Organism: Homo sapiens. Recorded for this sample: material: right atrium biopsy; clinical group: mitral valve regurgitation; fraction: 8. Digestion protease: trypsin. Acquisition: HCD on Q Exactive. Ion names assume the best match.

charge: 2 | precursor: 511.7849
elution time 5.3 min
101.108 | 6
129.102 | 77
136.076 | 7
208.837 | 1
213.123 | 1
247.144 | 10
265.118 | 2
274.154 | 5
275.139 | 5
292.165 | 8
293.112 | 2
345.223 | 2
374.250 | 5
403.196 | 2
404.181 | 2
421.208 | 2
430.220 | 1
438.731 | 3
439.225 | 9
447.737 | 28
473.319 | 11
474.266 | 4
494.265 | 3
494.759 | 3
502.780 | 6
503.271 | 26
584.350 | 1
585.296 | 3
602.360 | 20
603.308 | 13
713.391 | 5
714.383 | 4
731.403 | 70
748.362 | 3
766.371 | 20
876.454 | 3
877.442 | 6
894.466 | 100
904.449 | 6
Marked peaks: y3+ 374.250 | y4+ 473.319 | y5+ 602.360 | y6+ 731.403 | y7+ 894.466 | y7++ 447.737 | b2+ 292.165 | b3+ 421.208 | b7+ 876.454 | b7++ 438.731 | y1-H2O+ 129.102 | y5-H2O+ 584.350 | y6-H2O+ 713.391 | y6-NH3+ 714.383 | y7-NH3+ 877.442 | y7-NH3++ 439.225 | b2-H2O+ 274.154 | b2-NH3+ 275.139 | b3-H2O+ 403.196 | b3-NH3+ 404.181 | b7-NH3++ 430.220 | a1+ 101.108 | parent-H2O++ 502.780 | parent-NH3++ 503.271 | int YE-CO 265.118 | int YE 293.112 | imm. Y 136.076
Ranked matches:
1. KYEEVARK 99%
PTMs: none | Chemical formula: C45H75N13O14 | Theoretical neutral mass: 1021.5556 Da | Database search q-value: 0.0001 | Measured neutral mass: 1021.555 Da | Order not shown by the fragments: A6-R7